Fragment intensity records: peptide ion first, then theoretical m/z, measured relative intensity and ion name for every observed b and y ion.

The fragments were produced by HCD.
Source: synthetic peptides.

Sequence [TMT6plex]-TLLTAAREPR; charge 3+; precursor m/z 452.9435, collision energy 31
175.119	13	y1
272.172	100	y2
331.218	5	b1
401.214	3	y3
444.302	20	b2
478.808	27	b7++
513.806	3	y9++
543.329	72	b8++
557.386	14	b3
591.856	4	b9++
658.434	7	b4
729.471	4	b5
800.508	2	b6

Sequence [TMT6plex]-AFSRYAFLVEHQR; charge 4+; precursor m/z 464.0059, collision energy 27
175.119	7	y1
220.622	23	y3++
285.143	6	y4++
301.207	1	b1
303.178	18	y2
334.677	9	y5++
346.208	4	b4++
391.219	2	y6++
427.740	2	b5++
440.236	42	y3
448.276	2	b2
463.258	23	b6++
464.754	100	y7++
500.272	1	y8++
517.615	6	b11+++
518.272	4	y12+++
536.792	75	b7++
560.302	2	b12+++
569.279	47	y4
581.804	2	y9++
593.335	100	b8++
642.869	28	b9++
668.347	10	y5
707.390	21	b10++

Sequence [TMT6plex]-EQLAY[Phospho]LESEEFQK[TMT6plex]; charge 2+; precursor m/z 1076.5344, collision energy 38
359.213	72	b1
376.276	91	y1
487.271	100	b2
504.334	34	y2
600.355	59	b3
651.403	41	y3
671.393	62	b4
780.445	26	y4
909.488	11	y5
914.422	37	b5
996.520	37	y6
1125.562	16	y7
1156.549	15	b7
1238.647	19	y8
1372.624	5	b9
1481.676	7	y9
1501.666	10	b10
1552.713	11	y10
1648.734	5	b11
1665.797	6	y11
1776.793	4	b12

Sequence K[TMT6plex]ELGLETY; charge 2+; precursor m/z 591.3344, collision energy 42
182.081	58	y1
283.129	25	y2
487.308	78	b2
600.392	23	b3
657.413	100	b4
770.497	20	b5
899.540	9	b6